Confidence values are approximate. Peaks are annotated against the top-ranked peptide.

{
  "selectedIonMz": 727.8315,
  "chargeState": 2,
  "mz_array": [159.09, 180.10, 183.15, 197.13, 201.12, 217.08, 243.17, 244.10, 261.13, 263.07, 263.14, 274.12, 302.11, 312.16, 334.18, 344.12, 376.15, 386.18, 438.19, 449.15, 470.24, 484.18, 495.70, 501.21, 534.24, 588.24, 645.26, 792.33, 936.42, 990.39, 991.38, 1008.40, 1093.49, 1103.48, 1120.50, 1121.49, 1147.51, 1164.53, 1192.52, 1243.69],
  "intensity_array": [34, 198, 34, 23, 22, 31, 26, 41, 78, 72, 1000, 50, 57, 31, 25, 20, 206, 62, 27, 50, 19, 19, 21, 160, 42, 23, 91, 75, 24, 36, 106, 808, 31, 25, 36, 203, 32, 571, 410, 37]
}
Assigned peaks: y2 +PF = 263.14; y3 +A = 334.18; b3 +RND = 386.18; b4 +D = 501.21; b5 +S = 588.24; b6 +G = 645.26; b7 +F = 792.33; b9 +TD = 1008.40; b10 +L = 1121.49; b11 +A = 1192.52; b4-NH3 = 484.18; b8-H2O 2+ = 438.19; b9-H2O = 990.39; b9-NH3 = 991.38; b9-H2O 2+ = 495.70; b10-H2O = 1103.48; a10 = 1093.49; a11 = 1164.53; internal-TD = 217.08
Ranked matches:
  RNDDSGFTDLAPF (confidence 0.99)
Modified residues: none | Formula: C63H91N17O23 | Monoisotopic mass: 1453.6474 Da | Explained intensity: 77% | Protein's organism: Caenorhabditis elegans | Observed mass: 1453.648 Da | Stretches of unproven order: R1-D3, T8-D9, P12-F13

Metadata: Taxonomy: Caenorhabditis elegans. Conditions of this sample: strain: syp-4::ha(ie29); gfp::cosa-1(meIs8); genotype: HA-tagged SYP-4, GFP-tagged COSA-1; material: meiotic nuclei from germline; time: young adult (48 hours after L1); medium: peptone-enriched nematode growth medium with E. coli OP50; treatment: bait: anti-HA antibody (SYP-4::HA); extract: anti-HA immunoprecipitation, in-gel digestion. Proteolysis was carried out with chymotrypsin.